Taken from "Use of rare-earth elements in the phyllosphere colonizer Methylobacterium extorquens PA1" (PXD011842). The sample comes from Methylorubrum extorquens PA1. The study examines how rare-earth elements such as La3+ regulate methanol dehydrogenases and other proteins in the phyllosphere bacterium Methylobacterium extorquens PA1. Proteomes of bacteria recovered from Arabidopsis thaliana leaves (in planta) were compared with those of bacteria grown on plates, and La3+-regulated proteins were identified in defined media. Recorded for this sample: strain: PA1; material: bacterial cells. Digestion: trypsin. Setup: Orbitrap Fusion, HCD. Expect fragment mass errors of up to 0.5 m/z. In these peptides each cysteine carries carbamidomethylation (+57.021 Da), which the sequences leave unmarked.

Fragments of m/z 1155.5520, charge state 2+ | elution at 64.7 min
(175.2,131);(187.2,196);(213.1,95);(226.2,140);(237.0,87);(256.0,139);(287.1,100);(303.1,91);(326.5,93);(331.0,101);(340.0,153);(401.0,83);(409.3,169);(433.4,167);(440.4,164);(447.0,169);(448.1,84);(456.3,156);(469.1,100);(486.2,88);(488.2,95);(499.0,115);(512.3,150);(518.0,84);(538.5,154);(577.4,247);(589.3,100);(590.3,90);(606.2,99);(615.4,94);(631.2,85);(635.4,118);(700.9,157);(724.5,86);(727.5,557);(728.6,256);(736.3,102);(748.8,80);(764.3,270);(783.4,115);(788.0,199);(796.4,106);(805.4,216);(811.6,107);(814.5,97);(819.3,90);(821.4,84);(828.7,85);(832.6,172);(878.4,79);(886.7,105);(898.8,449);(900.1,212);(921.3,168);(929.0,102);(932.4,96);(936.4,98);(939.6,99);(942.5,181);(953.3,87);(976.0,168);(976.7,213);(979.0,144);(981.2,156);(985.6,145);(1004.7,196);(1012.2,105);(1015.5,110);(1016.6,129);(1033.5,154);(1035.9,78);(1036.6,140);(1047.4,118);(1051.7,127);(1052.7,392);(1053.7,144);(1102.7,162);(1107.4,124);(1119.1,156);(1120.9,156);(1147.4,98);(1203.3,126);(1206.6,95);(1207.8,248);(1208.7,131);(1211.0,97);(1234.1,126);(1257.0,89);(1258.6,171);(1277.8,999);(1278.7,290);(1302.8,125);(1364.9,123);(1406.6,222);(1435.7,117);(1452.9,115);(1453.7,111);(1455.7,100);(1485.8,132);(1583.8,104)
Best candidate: MGESVDGEVEPQPEVPEGGLVR (0.90)
PTMs: none
Elemental formula: C97H156N26O37S
Source protein: HPr family phosphocarrier protein (BK022_20450, A0A1S1P253)
Taxon: Methylorubrum extorquens
Peak annotations: y1 (175.2); b5-H2O (486.2); y7 (727.5); y7 M+1 (728.6); b8 (805.4); b10-H2O (1015.5); b10 (1033.5); y10 (1052.7); y10 M+1 (1053.7); b12 (1258.6); y12 (1277.8); y12 M+1 (1278.7); b15 (1583.8)